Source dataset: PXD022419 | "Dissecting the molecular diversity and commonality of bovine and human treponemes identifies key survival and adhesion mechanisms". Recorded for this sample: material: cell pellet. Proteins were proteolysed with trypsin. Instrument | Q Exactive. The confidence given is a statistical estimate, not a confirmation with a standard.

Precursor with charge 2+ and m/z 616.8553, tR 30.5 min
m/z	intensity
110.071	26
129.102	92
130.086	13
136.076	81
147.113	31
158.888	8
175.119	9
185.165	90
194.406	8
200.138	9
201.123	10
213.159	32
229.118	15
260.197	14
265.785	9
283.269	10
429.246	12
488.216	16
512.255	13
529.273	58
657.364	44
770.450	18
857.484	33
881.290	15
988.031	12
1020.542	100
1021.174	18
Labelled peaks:
175.119: y1 +R
529.273: y4 +PQE
657.364: y5 +K
770.450: y6 +I
857.484: y7 +S
429.246: y7 2+
1020.542: y8 +Y
213.159: b2 +VI
185.165: a2
201.123: internal SI
136.076: imm(Y)
Assignment: VIYSIKPQER
How sure: high
Formula: C56H93N15O16
Theoretical neutral mass: 1231.6925 Da
Mass error: +2.9 ppm
Cleavages seen: 6 of 9
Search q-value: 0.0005
Source protein: ATP-dependent zinc metalloprotease FtsH (ftsH, A0A0B7GPU4)
Observed mass: 1231.696 Da
Residues the ladder does not order: V1-I2, P7-E9